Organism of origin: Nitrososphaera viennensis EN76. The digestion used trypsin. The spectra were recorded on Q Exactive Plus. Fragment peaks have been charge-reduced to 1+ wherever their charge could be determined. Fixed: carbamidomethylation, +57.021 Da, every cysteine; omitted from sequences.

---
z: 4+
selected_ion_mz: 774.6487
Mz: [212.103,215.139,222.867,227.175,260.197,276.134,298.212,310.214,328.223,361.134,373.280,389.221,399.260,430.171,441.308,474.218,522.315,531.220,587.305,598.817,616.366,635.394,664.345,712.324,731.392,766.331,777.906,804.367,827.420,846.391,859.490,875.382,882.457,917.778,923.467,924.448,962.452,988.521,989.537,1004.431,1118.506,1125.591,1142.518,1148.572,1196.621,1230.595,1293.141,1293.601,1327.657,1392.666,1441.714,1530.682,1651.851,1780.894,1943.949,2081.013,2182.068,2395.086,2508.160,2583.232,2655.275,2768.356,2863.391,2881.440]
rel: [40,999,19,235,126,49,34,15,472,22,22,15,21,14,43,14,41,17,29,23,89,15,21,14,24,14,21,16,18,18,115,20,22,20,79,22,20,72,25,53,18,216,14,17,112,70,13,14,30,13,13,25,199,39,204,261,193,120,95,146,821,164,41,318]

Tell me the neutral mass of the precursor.
Evaluating 4 × (m/z − 1.00728) gives 3094.566 Da.

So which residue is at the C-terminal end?
Lysine, symbol K.

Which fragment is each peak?
260.197: y2 +IK
373.280: y3 +L
616.366: y5 +NE
731.392: y6 +D
859.490: y7 +K
988.521: y8 +E
1125.591: y9 +H
1196.621: y10 +A
598.817: y10²⁺
1327.657: y11 +M
664.345: y11²⁺
777.906: y13²⁺ +NI
1651.851: y14 +P
1780.894: y15 +E
1943.949: y16 +Y
2081.013: y17 +H
2182.068: y18 +T
2655.275: y23
2768.356: y24 +I
923.467: y24³⁺
2881.440: y25 +L
215.139: b2 +TI
328.223: b3 +L
441.308: b4 +I
827.420: b22³⁺
310.214: b3-H2O
212.103: int PN
227.175: int IL
298.212: int LIA
361.134: int ASSD
430.171: int HYE
531.220: int THYE

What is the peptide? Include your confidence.
TILIASSDLTHYEPNIMAHEKDNELIK
Match confidence: 99%
Other possibilities: none

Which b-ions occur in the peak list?
b2, b3, b4 and b22.

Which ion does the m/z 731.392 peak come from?
m/z: 731.392 | Ion: y6 | Description: the last 6 residues (DNELIK), charge 1+

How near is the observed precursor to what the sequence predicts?
Theoretical m/z = 774.6484, thus error = +0.4 ppm.